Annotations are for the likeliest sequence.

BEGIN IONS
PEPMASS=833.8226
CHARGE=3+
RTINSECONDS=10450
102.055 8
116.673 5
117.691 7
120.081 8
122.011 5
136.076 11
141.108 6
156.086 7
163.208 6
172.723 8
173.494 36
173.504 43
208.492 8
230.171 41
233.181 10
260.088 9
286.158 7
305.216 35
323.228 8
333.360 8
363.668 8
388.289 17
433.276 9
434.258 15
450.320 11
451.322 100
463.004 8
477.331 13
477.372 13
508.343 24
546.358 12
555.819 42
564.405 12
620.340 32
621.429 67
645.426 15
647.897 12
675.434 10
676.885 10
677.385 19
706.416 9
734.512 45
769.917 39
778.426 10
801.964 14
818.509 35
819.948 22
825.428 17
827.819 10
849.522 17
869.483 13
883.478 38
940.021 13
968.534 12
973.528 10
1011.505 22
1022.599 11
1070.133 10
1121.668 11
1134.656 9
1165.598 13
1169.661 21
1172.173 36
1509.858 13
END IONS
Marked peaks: 451.322 is y1, 564.405 is y2, 621.429 is y3, 734.512 is y4, 434.258 is b1, 555.819 is b4++, 620.340 is b5++, 676.885 is b6++, 769.917 is b8++, 883.478 is b10++, 940.021 is b11++, 968.534 is b12++, 825.428 is b9-NH3++, 827.819 is parent-H2O+++, 677.385 is internal EK(tmtpro)D, 102.055 is imm(E), 305.216 is intact tag
Matches: {"(tmtpro)-EEK(tmtpro)DELGEQVLGLK(tmtpro)": "99%"}
Modified residues: a TMTpro tag on the N-terminus, a TMTpro tag on K3 and a TMTpro tag on K14
Chemical formula: C92[13C]21H190N20[15N]6O35
Mass error: +1.8 ppm
Cleavages seen: 9 of 13
Taxon: Mus musculus
Residues whose order the peaks leave open: E2-D4, G7-E8, Q9-V10

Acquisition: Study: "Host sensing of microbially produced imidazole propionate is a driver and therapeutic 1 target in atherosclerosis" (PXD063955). The sample is from Mus musculus. Peptides were produced with trypsin as the protease. Instrument and fragmentation method: Orbitrap Fusion, HCD.